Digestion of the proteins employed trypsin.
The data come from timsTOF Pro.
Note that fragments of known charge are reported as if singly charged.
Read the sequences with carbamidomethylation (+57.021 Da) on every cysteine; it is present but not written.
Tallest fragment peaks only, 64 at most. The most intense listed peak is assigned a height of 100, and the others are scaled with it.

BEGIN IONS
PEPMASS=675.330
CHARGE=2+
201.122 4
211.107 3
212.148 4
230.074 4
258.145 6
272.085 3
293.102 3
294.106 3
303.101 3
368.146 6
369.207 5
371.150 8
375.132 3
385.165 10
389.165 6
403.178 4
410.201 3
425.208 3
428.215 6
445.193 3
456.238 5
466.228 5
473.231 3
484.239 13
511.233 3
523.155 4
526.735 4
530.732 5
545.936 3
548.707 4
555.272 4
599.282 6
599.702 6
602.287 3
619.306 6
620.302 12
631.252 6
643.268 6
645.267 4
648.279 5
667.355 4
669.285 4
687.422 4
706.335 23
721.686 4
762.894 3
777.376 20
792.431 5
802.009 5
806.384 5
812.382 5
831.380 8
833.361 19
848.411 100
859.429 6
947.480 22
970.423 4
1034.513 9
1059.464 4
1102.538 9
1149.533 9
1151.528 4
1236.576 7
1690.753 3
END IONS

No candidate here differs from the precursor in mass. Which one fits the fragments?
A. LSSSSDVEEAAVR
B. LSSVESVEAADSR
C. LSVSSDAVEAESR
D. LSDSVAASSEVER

D (LSDSVAASSEVER). Matched b and y ions by option: 3 for A, 3 for B, 3 for C and 10 for D.

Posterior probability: 99%
Fragment annotation:
y(8)	848.41
y(6)	706.34
y(9)	947.48
y(7)	777.38
b(5)-H2O	484.24
y(10)	1034.51
y(11)	1149.53
y(8)-NH3	831.38
y(12)	1236.58
internal-SVA	258.15
internal-SDSV	389.17
y(5)	619.31
b(6)-H2O	555.27
b(4)	403.18
b(2)	201.12
y(5)-NH3	602.29
internal-SEVE	445.19